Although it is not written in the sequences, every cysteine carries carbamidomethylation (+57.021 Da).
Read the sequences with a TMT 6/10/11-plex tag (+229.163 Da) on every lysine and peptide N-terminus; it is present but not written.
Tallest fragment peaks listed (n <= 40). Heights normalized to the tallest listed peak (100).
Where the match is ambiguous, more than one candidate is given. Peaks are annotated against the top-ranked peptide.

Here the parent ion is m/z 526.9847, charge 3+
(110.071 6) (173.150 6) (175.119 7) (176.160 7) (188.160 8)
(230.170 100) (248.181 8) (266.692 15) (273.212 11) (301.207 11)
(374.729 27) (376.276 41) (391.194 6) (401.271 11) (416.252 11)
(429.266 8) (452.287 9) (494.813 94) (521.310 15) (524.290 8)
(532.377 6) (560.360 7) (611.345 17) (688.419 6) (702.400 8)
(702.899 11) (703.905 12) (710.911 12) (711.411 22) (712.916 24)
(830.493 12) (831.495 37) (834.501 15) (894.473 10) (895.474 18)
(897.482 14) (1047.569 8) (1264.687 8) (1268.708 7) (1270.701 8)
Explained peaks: 230.170 [cleaved tag], 376.276 [y(1)], 831.495 [b(3)], 374.729 [y(4) 2+], 521.310 [prec-NH3 3+], 266.692 [y(2) 2+], 416.252 [b(3) 2+], 1047.569 [b(5)], 524.290 [b(5) 2+], 532.377 [y(2)]
Best candidate: KEDTDRK (70%)
Neutral mass: 1577.932 Da

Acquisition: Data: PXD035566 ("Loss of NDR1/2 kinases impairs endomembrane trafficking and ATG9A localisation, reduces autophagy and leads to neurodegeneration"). The sample derives from Mus musculus. Experimental condition: strain: C57BL/6J background; material: hippocampus; time: postnatal day 20; extract: total proteome (phospho-enrichment flow-through), high-pH reversed-phase fraction; tmt mix: 5 control and 5 Ndr1/2 double knockout hippocampi; fraction: high-pH fraction 4. Digestion enzyme: trypsin. Instrument: Orbitrap Eclipse, HCD.